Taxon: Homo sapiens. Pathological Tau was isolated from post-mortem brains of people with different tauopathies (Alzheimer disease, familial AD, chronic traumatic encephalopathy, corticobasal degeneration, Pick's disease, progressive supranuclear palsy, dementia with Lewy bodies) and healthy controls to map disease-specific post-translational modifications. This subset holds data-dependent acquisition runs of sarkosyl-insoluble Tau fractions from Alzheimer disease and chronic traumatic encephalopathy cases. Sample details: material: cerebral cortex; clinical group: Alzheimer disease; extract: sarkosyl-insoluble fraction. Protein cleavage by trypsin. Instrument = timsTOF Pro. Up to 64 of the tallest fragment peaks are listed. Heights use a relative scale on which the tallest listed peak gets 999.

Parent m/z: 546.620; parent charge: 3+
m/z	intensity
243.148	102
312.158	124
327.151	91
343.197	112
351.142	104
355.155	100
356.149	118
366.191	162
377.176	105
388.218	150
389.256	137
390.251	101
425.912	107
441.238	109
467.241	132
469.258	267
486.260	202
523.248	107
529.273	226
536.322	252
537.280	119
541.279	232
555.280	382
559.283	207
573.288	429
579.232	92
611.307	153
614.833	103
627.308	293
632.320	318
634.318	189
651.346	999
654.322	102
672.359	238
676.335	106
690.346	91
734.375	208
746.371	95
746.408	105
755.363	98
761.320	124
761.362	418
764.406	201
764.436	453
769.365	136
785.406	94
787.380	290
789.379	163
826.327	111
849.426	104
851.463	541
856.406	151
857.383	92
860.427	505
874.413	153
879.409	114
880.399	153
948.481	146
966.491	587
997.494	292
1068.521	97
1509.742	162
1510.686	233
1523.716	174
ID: KDEISVDSLDFNKK, probability 0.99
Chemical formula: C71H116N18O26; Calculated mass: 1636.8308 Da; Cleavages seen: 10 of 13; Residues whose order the peaks leave open: D2-I4, N12-K13
Ions assigned:
- y5, 651.346
- y8, 966.491
- y7, 851.463
- y6, 764.436
- b5, 573.288
- b5-H2O, 555.280
- b7, 787.380
- y4, 536.322
- b6, 672.359
- b4, 486.260
- y5-NH3, 634.318
- y13, 1509.742
- b8, 874.413
- b8-H2O, 856.406
- y8-H2O, 948.481
- y3, 389.256
- b7-H2O, 769.365
- b3-NH3, 356.149
- y6-H2O, 746.408
- b3-H2O, 355.155
- y13 2+, 755.363
- b13 2+, 746.371
- b8-NH3, 857.383